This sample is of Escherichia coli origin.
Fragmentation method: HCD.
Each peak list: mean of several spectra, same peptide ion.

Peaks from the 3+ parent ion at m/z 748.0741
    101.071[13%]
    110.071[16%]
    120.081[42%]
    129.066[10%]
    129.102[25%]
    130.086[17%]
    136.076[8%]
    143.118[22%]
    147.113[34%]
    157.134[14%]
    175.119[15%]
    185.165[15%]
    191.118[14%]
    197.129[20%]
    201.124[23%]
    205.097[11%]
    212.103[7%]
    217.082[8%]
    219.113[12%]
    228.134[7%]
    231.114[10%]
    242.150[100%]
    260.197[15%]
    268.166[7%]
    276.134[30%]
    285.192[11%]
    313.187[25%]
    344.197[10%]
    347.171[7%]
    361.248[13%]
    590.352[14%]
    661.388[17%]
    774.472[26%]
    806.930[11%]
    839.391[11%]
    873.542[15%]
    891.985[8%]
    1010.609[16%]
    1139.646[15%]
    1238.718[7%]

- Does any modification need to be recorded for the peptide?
  None to report.

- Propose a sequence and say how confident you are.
  #1 GALAFGIGTSEVEHVLATQTLK (prob. 99%)

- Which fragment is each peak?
  242.15 is b3 | 120.08 is imm F | 147.11 is y1 | 276.13 is int. AFG | 774.47 is y7 | 313.19 is b4 | 129.10 is y1-18 | 130.09 is y1-17 | 661.39 is y6 | 110.07 is imm H | 1010.61 is y9 | 1139.65 is y10 | 260.20 is y2 | 873.54 is y8 | 590.35 is y5 | 191.12 is int. AF-28 | 361.25 is y3 | 101.07 is a2 | 219.11 is int. AF | 285.19 is a4 | 806.93 is y15^2+ | 205.10 is int. FG | 129.07 is b2 | 891.99 is y17^2+ | 217.08 is int. SE | 1238.72 is y11 | 228.13 is int. GIG

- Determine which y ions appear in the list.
  y1, y2, y3, y5, y6, y7, y8, y9, y10, y11, y15 and y17.